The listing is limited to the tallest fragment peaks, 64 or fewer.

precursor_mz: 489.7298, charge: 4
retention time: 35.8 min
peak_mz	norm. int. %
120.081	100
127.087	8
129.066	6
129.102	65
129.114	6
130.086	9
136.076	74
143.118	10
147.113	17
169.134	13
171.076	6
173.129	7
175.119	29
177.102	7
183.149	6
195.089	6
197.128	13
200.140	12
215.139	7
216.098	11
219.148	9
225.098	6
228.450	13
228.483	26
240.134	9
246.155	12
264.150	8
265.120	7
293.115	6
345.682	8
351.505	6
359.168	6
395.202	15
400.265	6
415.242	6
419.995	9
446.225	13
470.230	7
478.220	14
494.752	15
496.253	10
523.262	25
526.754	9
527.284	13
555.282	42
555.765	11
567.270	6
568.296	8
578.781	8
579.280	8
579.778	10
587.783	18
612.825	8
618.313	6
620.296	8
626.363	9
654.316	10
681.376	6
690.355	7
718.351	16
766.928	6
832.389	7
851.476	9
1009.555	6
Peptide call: SDRPVYEGPSM(+15.99)FGGERR
Match confidence: 90%
Also possible: none
Modified residues: oxidation on M11
Molecular formula: C82H126N26O28S
Precursor error: -2.8 ppm
Explained intensity: 38%
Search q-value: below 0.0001
Protein's organism: Homo sapiens
Assigned peaks: F immonium (120.081), Y immonium (136.076), b5 (555.282), y1 (175.119), b6 (718.351), y9-CH4SO 2+ (494.752), y8 2+ (478.220), y8-CH4SO 2+ (446.225), y9 2+ (526.754), a6 (690.355), y9 3+ (351.505), b3 (359.168), R immonium (129.114)

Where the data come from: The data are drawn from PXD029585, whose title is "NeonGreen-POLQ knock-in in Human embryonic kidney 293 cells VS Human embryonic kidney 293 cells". In terms of species, the sample is from Homo sapiens. Experimental condition: strain: HEK-293T; material: nuclear extract; extract: mNeonGreen-Trap immunoprecipitation. Proteins were cut into peptides with trypsin. Instrument: Orbitrap Exploris 480, HCD.